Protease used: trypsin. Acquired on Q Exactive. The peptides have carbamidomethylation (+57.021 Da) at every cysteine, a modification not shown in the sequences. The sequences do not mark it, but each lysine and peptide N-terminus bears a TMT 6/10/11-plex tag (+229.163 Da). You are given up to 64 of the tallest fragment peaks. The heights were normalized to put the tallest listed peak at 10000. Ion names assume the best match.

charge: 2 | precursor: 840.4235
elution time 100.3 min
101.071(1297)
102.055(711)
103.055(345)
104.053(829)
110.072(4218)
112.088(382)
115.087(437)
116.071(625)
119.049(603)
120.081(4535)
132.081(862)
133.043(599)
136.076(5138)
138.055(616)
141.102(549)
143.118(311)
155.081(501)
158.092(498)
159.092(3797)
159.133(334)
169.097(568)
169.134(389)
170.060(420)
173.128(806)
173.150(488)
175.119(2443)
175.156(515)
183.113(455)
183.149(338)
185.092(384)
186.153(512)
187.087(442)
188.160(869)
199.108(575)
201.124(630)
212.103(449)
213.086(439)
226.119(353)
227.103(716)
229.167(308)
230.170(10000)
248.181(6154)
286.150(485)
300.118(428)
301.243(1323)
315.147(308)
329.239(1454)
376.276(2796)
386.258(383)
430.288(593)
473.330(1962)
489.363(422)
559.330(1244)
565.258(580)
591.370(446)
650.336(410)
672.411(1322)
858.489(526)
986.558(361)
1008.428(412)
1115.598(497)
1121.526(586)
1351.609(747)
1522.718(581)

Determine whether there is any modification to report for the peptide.
No, there is none to report.

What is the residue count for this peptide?
Peptide length = 11 residues.

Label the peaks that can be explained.
175.119 y1 +R, 565.258 y4 +MMQ, 1008.428 y7 +WQE, 1121.526 y8 +I, 1351.609 y10 +TE, 329.239 b1 +V, 430.288 b2 +T, 559.330 b3 +E, 672.411 b4 +I, 858.489 b5 +W, 986.558 b6 +Q, 1115.598 b7 +E, 158.092 y1-NH3, 286.150 y2-NH3, 301.243 a1, 101.071 imm. Q, 102.055 imm. E, 104.053 imm. M, 112.088 imm. R-NH3, 159.092 imm. W, 230.170 whole tag

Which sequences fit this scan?
VTEIWQEMMQR, 99%

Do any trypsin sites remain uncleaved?
None.

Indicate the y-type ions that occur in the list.
y1, y4, y7, y8 and y10.

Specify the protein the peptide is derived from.
Superoxide dismutase [Cu-Zn] (SOD3, A0AAA9TFG3), residues 97 to 107.